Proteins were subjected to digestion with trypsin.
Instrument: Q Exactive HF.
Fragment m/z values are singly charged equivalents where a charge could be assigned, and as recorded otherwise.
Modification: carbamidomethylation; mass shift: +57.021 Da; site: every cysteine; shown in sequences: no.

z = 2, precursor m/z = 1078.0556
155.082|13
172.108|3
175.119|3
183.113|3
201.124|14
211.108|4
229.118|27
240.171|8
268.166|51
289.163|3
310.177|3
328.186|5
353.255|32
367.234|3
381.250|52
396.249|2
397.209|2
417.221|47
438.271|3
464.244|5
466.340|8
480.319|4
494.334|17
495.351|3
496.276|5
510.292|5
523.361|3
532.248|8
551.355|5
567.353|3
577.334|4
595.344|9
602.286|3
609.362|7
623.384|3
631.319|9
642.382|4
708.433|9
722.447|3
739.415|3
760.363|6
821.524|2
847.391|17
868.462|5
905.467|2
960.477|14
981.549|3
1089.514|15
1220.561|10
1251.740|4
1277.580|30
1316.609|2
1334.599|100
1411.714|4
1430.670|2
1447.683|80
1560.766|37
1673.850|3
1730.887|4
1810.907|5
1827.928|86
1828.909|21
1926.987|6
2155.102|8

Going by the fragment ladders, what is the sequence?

Precursor at m/z 1078.0556 and 2+, hence neutral mass 2154.097 Da.

y series | from C-terminus | start H2O + H+ (19.018):
y1 175.119: +156.101 = R
y2 289.163: +114.044 = N
y 417.221: +128.058 = tentatively Q, or A + G, order unknown
y 532.248: +115.027 = D
y 631.319: +99.071 = V
y 760.363: +129.044 = E
y 847.391: +87.028 = S
y 960.477: +113.086 = L/I
y 1089.514: +129.037 = E
y 1220.561: +131.047 = M
y 1277.580: +57.019 = G
y 1334.599: +57.019 = G
y 1447.683: +113.084 = L/I
y 1560.766: +113.083 = L/I
y 1673.850: +113.084 = L/I
y 1730.887: +57.037 = G
y 1827.928: +97.041 = P
y 1926.987: +99.059 = V
Interval from the last y ion to the full peptide (MH+): 228.12 = tentatively D + L/I, or E + V, order unknown

b series, N-terminal residue first, counted from a proton (1.007):
b2 229.118: +228.111 = tentatively D + L/I, or E + V, or M + P, order unknown
b3 328.186: +99.068 = V
b 595.344: +267.158 = residues not identified by this step
b 708.433: +113.089 = L/I
b 821.524: +113.091 = L/I

Partial sequence: <228.111>VPGLLLGGMELSEVD<128.058>NR. L = Leu or Ile.

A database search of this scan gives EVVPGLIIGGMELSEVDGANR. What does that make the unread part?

The gap of 228.111 is EV, calculated 228.111.
The gap of 128.058 is GA, calculated 128.059.
Calculated mass 2154.099 Da; observed 2154.097 Da.

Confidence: 99%
Annotated peaks: 155.082 -> internal-PG; 175.119 -> y1; 201.124 -> a2; 211.108 -> b2-H2O; 229.118 -> b2; 268.166 -> internal-PGL; 289.163 -> y2; 310.177 -> b3-H2O; 328.186 -> b3; 367.234 -> internal-VPGL; 381.250 -> internal-PGLI; 417.221 -> y4; 464.244 -> b5-H2O; 494.334 -> internal-PGLII; 532.248 -> y5; 551.355 -> internal-PGLIIG; 567.353 -> a6; 577.334 -> b6-H2O; 595.344 -> b6; 631.319 -> y6; 708.433 -> b7; 760.363 -> y7; 821.524 -> b8; 847.391 -> y8; 905.467 -> y18-H2O++; 960.477 -> y9; 1089.514 -> y10; 1220.561 -> y11; 1277.580 -> y12; 1334.599 -> y13; 1430.670 -> y14-NH3; 1447.683 -> y14; 1560.766 -> y15; 1673.850 -> y16; 1730.887 -> y17; 1810.907 -> y18-NH3; 1827.928 -> y18; 1926.987 -> y19; 2155.102 -> precursor